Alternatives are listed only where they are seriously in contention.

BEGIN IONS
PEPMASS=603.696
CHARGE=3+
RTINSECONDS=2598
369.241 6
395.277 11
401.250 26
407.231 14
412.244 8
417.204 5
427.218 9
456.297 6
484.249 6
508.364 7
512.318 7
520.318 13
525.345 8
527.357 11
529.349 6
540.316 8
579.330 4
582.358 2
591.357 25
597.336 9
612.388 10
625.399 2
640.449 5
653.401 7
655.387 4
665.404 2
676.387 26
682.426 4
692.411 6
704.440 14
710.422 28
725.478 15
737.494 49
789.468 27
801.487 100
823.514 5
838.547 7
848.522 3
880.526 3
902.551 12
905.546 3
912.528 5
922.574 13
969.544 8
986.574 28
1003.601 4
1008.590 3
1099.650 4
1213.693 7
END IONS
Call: VAILGAAGGIGQPLALLM(ox)K
P(correct): 99%
Theoretical neutral mass: 1808.0594 Da | Bonds covered: 11 of 18 | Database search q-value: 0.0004 | Neutral mass: 1808.066 Da | Stretches of unproven order: V1-A6, L17-K19
Peak annotations: 401.250 -> y7^2, 407.231 -> y3, 520.318 -> y4, 525.345 -> b6, 527.357 -> y5-64, 591.357 -> y5, 653.401 -> b8, 655.387 -> internal-PLALLM(ox), 682.426 -> a9, 692.411 -> b9-18, 704.440 -> y6, 710.422 -> b9, 737.494 -> y7-64, 801.487 -> y7, 823.514 -> b10, 880.526 -> b11, 912.528 -> y8-17, 922.574 -> y9-64, 969.544 -> y9-17, 986.574 -> y9, 1008.590 -> b12, 1099.650 -> y10, 1213.693 -> y12

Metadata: organism=Arabidopsis thaliana. Sample conditions: strain: Col-0; time: 2.5 weeks growth; medium: soil, 16 hour photoperiod. Peptides were generated by digestion with trypsin. MS used: Q Exactive.